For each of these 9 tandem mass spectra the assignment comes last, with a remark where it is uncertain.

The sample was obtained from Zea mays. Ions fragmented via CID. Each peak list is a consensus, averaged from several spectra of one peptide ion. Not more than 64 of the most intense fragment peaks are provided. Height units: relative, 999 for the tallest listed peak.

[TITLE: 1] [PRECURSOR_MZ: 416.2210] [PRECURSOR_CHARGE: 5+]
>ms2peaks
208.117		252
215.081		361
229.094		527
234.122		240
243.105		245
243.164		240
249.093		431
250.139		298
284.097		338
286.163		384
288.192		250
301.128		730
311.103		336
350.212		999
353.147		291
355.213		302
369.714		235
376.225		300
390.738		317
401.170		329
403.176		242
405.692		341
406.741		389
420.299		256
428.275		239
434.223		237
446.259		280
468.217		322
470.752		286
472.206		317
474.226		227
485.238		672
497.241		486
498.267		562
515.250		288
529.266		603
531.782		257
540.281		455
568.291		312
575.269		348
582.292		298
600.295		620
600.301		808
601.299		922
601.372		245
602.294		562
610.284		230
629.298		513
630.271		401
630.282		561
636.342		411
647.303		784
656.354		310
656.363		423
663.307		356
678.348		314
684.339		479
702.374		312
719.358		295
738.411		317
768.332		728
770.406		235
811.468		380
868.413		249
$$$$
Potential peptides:
- LVHHLHAN(deam)GVPMAVATGSHK [fairly confident]
Explained peaks: b3+ 350.21, y5+ 529.27, b10++ 540.28, y6-H2O+ 582.29, y6+ 600.30, y8+ 770.41

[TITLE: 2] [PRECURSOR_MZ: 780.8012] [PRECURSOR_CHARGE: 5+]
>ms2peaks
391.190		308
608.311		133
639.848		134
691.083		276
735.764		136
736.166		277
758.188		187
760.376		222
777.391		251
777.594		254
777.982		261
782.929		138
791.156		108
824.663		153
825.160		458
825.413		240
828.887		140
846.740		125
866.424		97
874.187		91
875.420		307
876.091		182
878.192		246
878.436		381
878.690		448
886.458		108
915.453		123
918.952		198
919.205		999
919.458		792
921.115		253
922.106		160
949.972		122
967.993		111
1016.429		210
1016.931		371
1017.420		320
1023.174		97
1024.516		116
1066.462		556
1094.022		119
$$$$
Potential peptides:
- NLYTLHSVLVHSGGVHGGHYYAFIRPTLSDQWFK [tentative]
Explained peaks: b3+ 391.19, y4+ 608.31, y12-H2O++ 760.38, p-NH3^5 777.39, p-NH3^5 iso1 777.59, b17++ 886.46, y15++ 967.99, y8+ 1024.52

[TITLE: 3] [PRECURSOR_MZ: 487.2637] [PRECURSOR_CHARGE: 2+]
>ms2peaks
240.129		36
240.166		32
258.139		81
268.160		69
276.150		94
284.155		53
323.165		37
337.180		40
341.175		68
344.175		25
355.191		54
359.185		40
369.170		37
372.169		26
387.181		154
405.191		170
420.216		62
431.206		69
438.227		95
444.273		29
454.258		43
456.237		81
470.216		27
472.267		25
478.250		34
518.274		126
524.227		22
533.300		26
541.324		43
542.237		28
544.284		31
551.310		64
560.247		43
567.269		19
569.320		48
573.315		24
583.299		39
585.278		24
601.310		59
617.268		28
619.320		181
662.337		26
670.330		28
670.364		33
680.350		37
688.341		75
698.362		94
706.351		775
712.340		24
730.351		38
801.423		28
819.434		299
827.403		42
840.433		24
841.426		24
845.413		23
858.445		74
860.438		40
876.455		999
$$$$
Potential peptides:
- PGISTIEEK [confident]
Explained peaks: a3+ 240.17, y2-H2O+ 258.14, b3+ 268.16, y2+ 276.15, b4-H2O+ 337.18, internal TIE 344.18, b4+ 355.19, internal GIST 359.19, internal IEE 372.17, y3-H2O+ 387.18, y3+ 405.19, internal STIE 431.21, b5-H2O+ 438.23, b5+ 456.24, p-H2O++ 478.25, y4+ 518.27, a6+ 541.32, b6-H2O+ 551.31, b6+ 569.32, y5-H2O+ 601.31, y5+ 619.32, a7+ 670.36, b7-H2O+ 680.35, y6-H2O+ 688.34, b7+ 698.36, y6+ 706.35, y7-H2O+ 801.42, y7+ 819.43, b8+ 827.40, y8-H2O+ 858.45, y8+ 876.46

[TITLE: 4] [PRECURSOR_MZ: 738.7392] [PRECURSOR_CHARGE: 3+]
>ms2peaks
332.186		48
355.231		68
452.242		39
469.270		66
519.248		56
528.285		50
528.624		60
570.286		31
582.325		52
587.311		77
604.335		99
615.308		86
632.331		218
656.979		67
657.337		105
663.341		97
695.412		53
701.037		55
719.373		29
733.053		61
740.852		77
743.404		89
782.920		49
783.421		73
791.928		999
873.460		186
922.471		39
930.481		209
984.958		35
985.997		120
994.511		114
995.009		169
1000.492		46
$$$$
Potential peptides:
- LLQNYPPTNIDHILHIANK [fairly confident]
Explained peaks: y3+ 332.19, b3+ 355.23, b4-NH3+ 452.24, b4+ 469.27, internal LQNY 519.25, y5+ 582.33, a5+ 604.34, b5-NH3+ 615.31, b5+ 632.33, y17+++ 663.34, y6+ 695.41, y18+++ 701.04, p-NH3+++ 733.05, y13++ 743.40, y14-H2O++ 782.92, y14-NH3++ 783.42, y14++ 791.93, y15++ 873.46, y16++ 930.48, y17-NH3++ 986.00, y17++ 994.51, y17++ iso1 995.01

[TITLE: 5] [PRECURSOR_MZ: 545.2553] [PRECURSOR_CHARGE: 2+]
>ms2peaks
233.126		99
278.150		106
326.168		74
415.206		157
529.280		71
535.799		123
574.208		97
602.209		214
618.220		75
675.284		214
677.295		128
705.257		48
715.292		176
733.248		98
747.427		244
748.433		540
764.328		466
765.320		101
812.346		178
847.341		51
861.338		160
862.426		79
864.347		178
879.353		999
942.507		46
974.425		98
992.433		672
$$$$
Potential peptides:
- PLDSFDHMK [confident]
Explained peaks: y2+ 278.15, b3+ 326.17, y3+ 415.21, b6+ 675.28, y5+ 677.30, y6+ 764.33, y6+ iso1 765.32, b7+ 812.35, y7-H2O+ 861.34, y7+ 879.35, y8-H2O+ 974.43, y8+ 992.43

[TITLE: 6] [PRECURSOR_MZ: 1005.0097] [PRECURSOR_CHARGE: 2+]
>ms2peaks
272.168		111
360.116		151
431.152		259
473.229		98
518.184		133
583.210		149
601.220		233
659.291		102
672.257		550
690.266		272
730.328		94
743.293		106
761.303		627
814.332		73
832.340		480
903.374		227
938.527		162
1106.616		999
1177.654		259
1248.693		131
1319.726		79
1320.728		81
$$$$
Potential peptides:
- (ac)-MN(deam)AASTAAAAPAPAATVQVPR [fairly confident]
Explained peaks: y2+ 272.17, b3+ 360.12, b4+ 431.15, b5+ 518.18, b6-H2O+ 601.22, b7-H2O+ 672.26, b7+ 690.27, b8-H2O+ 743.29, b8+ 761.30, b9-H2O+ 814.33, b9+ 832.34, b10+ 903.37, y9+ 938.53, y11+ 1106.62, y12+ 1177.65, y13+ 1248.69, y14+ 1319.73, y14+ iso1 1320.73

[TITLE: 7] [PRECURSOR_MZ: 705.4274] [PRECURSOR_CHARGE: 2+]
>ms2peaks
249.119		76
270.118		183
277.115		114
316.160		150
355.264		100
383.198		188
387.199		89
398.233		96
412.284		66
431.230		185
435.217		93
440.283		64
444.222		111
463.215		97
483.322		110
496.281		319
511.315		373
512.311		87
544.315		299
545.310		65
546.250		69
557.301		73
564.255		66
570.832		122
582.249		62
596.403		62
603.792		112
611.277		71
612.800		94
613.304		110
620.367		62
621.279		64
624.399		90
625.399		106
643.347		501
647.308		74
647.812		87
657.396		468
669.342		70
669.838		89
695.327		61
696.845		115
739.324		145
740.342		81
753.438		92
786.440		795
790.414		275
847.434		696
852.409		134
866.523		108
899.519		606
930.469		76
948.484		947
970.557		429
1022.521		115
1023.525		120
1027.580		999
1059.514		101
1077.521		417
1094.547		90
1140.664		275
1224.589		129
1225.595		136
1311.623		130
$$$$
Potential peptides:
- LGVLGALEIINAAR [confident]
Explained peaks: a5+ 412.28, y4+ 431.23, b5+ 440.28, a6+ 483.32, b6+ 511.32, b6+ iso1 512.31, y5+ 544.32, y5+ iso1 545.31, y11++ 570.83, a7+ 596.40, y12++ 620.37, b7+ 624.40, y6+ 657.40, b8+ 753.44, y7+ 786.44, b9+ 866.52, y8+ 899.52, y9+ 970.56, y10+ 1027.58, y11+ 1140.66

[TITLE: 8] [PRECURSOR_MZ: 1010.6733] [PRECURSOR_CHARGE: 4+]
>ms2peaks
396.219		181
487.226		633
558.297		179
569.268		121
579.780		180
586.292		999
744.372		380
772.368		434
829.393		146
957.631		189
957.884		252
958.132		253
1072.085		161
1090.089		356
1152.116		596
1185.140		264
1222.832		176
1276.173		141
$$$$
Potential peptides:
- NVC(cam)LVWGC(cam)C(cam)PVEGATC(cam)C(cam)KDHASC(cam)C(cam)PPGYPVC(cam)NVR [tentative]
Explained peaks: b4+ 487.23, a5+ 558.30, b5-NH3+ 569.27, y10++ 579.78, b5+ 586.29, y6+ 744.37, b6+ 772.37, b7+ 829.39, y28+++ 1090.09, y29+++ 1152.12, y30+++ 1185.14, y31+++ 1222.83, y32+++ 1276.17

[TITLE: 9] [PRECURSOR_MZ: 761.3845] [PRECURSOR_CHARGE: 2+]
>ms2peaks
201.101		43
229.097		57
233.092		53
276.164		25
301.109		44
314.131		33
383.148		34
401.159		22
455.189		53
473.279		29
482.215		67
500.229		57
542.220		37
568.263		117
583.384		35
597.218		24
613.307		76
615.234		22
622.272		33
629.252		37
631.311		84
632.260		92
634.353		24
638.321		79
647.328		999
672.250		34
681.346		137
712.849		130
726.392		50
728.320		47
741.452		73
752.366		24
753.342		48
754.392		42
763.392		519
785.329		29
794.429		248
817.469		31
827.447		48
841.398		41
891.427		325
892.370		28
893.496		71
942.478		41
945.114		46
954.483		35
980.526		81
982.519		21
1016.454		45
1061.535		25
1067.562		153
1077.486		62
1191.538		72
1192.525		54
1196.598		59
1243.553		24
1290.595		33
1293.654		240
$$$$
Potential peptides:
- PMPESSVIIYETR [confident]
Explained peaks: a2+ 201.10, b2+ 229.10, y2+ 276.16, internal PES 314.13, internal PESS 401.16, b4+ 455.19, internal PESSV 500.23, b5+ 542.22, y4+ 568.26, internal PESSVI 613.31, b6+ 629.25, y11-H2O++ 638.32, y11++ 647.33, y5+ 681.35, y12++ 712.85, b7+ 728.32, p-H2O++ 752.37, y6+ 794.43, b8+ 841.40, y7+ 893.50, b9+ 954.48, y8+ 980.53, y9+ 1067.56, y10+ 1196.60, y11+ 1293.65